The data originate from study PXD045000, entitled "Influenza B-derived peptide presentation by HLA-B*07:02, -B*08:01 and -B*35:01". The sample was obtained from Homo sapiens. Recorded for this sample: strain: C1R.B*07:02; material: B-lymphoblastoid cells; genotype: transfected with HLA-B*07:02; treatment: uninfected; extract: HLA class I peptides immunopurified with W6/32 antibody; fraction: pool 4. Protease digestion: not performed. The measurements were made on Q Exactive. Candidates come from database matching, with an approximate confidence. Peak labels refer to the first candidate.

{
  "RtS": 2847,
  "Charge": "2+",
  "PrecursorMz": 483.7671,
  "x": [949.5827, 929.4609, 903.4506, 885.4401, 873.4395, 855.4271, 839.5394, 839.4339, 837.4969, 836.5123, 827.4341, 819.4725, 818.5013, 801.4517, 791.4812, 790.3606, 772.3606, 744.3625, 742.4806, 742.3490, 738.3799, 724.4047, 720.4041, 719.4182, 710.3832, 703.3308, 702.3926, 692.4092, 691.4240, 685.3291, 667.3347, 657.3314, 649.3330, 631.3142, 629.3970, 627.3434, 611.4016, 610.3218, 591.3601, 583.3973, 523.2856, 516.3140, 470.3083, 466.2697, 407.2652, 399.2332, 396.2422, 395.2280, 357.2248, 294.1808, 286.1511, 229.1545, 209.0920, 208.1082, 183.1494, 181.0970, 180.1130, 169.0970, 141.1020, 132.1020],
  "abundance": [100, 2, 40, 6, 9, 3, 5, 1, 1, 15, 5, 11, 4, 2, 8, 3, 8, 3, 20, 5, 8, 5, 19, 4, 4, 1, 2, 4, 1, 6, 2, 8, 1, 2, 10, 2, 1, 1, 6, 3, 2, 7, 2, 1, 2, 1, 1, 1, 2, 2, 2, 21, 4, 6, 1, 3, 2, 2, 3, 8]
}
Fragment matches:
* 132.1020 = y1
* 229.1545 = y2
* 169.0970 = b2
* 466.2697 = b5
* 523.2856 = b6
* 610.3218 = b7
* 738.3799 = b8
* 141.1020 = a2
* 710.3832 = a8
Candidates, best first:
* APPSLGSQPL (highly likely)
Modifications: none
Formula: C43H71N11O14
Monoisotopic mass: 965.5182 Da
Precursor error: +1.5 ppm
Cleavages seen: 6 of 9
Protein: Probable E3 ubiquitin-protein ligase DTX2 (DTX2, Q86UW9)
Position in protein: 270-279
Taxon: Homo sapiens
Neutral mass: 965.520 Da
Order not fixed by the main ion series: A1-P2, P3-L5